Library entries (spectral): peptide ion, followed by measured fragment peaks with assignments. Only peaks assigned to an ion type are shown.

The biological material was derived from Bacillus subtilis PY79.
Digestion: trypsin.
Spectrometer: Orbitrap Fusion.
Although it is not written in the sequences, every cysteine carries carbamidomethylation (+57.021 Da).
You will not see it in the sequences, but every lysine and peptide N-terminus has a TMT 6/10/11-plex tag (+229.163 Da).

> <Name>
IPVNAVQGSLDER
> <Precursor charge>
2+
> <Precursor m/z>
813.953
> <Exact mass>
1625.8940
n	m/e	rel. int.	Annotation
1	158.09	3	y1-NH3
2	175.12	16	y1
3	230.17	100	whole tag
4	285.16	3	int(VNA)
5	287.14	2	y2-NH3
6	304.16	42	y2
7	311.17	8	int(PVN)
8	315.26	39	a1
9	343.26	33	b1
10	382.21	11	int(PVNA)
11	481.28	2	int(PVNAV)
12	539.38	2	b3
13	653.42	5	b4
14	676.32	2	y6
15	724.46	4	b5
16	787.36	3	y7-NH3
17	804.39	2	y7
18	823.52	2	b6
19	903.46	4	y8
20	974.49	2	y9
21	1071.51	2	y10-NH3
22	1088.55	4	y10
23	1266.65	3	y12-H2O
24	1284.66	10	y12
$$$$
Probability: 99%

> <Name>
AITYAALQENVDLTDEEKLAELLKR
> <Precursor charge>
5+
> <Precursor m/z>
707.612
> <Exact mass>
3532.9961
n	m/e	rel. int.	Annotation
1	101.07	6	immonium Q
2	102.06	3	immonium E
3	136.08	24	immonium Y
4	175.12	11	y1
5	185.13	3	int(AL)
6	214.12	4	int(NV)
7	226.08	4	int(EN-H2O)
8	230.17	29	whole tag
9	240.10	3	int(QE-H2O)
10	242.15	6	int(LQ)
11	244.09	5	int(EN)
12	258.11	5	int(QE)
13	301.21	10	b1
14	329.15	3	int(NVD)
15	386.30	3	a2
16	414.29	14	b2
17	497.33	11	b3-H2O
18	515.34	34	b3
19	650.41	8	a4
20	660.40	15	b4-H2O
21	678.40	62	b4
22	713.48	3	int(ELLK)
23	721.45	6	a5
24	749.44	93	b5
25	758.55	13	y4
26	792.48	6	a6
27	820.48	100	b6
28	835.52	3	y10-NH3 2+
29	887.59	3	y5
30	933.56	14	b7
31	952.07	3	y12 2+
32	958.63	7	y6
33	1071.72	7	y7
34	1428.97	17	y8
35	1558.01	10	y9
36	1687.06	57	y10
37	1802.09	28	y11
38	1886.10	5	y12-NH3
39	1903.13	52	y12
40	2016.22	78	y13
41	2113.22	10	y14-H2O
42	2131.24	92	y14
43	2230.30	33	y15
44	2327.33	9	y16-NH3
45	2344.36	33	y16
46	2455.39	26	y17-H2O
47	2473.40	24	y17
48	2583.43	32	y18-H2O
$$$$
Probability: 90%